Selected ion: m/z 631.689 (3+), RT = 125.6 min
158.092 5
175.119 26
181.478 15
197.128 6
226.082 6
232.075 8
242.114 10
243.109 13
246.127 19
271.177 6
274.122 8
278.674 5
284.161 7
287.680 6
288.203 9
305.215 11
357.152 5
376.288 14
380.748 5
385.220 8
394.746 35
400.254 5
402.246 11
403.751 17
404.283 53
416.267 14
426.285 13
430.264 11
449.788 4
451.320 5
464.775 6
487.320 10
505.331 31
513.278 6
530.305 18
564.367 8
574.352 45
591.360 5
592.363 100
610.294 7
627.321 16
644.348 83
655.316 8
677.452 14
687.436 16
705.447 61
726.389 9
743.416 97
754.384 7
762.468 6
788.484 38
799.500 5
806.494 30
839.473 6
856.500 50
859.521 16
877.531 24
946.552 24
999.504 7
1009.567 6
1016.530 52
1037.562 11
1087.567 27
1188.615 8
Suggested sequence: (+304.21)-VTSLTAC(+57.02)LVNQNLR
P(correct): 99%
Calculated monoisotopic mass: 1892.0474 Da; Matched intensity: 81%; Cleavages seen: 13 of 13; Protein match: Thy-1 membrane glycoprotein (Thy1, P01831)
Fragment annotation:
158.092 5 y1-NH3
175.119 26 y1
181.478 15 unknown
197.128 6 unknown
226.082 6 unknown
232.075 8 AC(+57.02) internal
242.114 10 unknown
243.109 13 NQ internal
246.127 19 C(+57.02)L-CO internal
271.177 6 y2-NH3
274.122 8 C(+57.02)L internal
278.674 5 unknown
284.161 7 unknown
287.680 6 unknown
288.203 9 y2
305.215 11 cleaved tag
357.152 5 NQN internal
376.288 14 a1
380.748 5 unknown
385.220 8 y3-NH3
394.746 35 unknown
400.254 5 unknown
402.246 11 y3
403.751 17 unknown
404.283 53 b1
416.267 14 unknown
426.285 13 unknown
430.264 11 unknown
449.788 4 unknown
451.320 5 unknown
464.775 6 unknown
487.320 10 b2-H2O
505.331 31 b2
513.278 6 y4-NH3
530.305 18 y4
564.367 8 a3
574.352 45 b3-H2O
591.360 5 unknown
592.363 100 b3
610.294 7 unknown
627.321 16 y5-NH3
644.348 83 y5
655.316 8 unknown
677.452 14 a4
687.436 16 b4-H2O
705.447 61 b4
726.389 9 y6-NH3
743.416 97 y6
754.384 7 unknown
762.468 6 unknown
788.484 38 b5-H2O
799.500 5 unknown
806.494 30 b5
839.473 6 y7-NH3
856.500 50 y7
859.521 16 b6-H2O
877.531 24 b6
946.552 24 unknown
999.504 7 y8-NH3
1009.567 6 a7
1016.530 52 y8
1037.562 11 b7
1087.567 27 y9
1188.615 8 y10

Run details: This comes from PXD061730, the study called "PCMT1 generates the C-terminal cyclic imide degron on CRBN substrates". Species listed for the study: Homo sapiens and Mus musculus. Digestion was done with trypsin. Setup: Orbitrap Eclipse, HCD.